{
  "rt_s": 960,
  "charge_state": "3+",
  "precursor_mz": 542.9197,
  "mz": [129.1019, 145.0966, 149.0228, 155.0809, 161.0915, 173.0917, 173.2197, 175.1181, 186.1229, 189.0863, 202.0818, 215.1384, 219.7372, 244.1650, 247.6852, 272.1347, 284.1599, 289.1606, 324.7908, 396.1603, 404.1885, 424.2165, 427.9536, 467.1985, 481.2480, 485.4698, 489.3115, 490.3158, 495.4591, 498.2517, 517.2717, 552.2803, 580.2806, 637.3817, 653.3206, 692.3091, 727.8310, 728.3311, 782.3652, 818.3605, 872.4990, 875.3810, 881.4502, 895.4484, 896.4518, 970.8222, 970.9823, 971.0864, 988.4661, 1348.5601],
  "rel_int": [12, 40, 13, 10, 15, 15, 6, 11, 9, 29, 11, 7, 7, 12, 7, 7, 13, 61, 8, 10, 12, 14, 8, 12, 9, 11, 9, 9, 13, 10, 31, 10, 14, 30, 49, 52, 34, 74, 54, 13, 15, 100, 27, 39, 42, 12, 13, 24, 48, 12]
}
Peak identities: y8 (875.3810) | y2 (289.1606) | y13 2+ (692.3091) | y9 (988.4661) | a2 (145.0966) | y14 2+ (727.8310) | y4 (517.2717) | b2 (173.0917) | y7 (818.3605) | y3 (404.1885) | y1 (175.1181) | b2-H2O (155.0809) | int. GNSH (396.1603) | y2-NH3 (272.1347)
Top hit: ATAGNSHLGGEDIDNR
Certainty: 0.99
Calculated monoisotopic mass: 1625.7394 Da; Precursor mass error: -1.3 ppm; Intensity explained: 40%; Bonds covered: 9 of 15; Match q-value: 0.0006; Order taken from the database: A1-T2, G4-H7, G10-D12

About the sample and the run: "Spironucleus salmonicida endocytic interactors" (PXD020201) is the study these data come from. The sample analysed here came from Spironucleus salmonicida. Conditions of this sample: extract: native anti-HA co-immunoprecipitation eluate. The digesting enzyme was trypsin. Run on Orbitrap Fusion Lumos.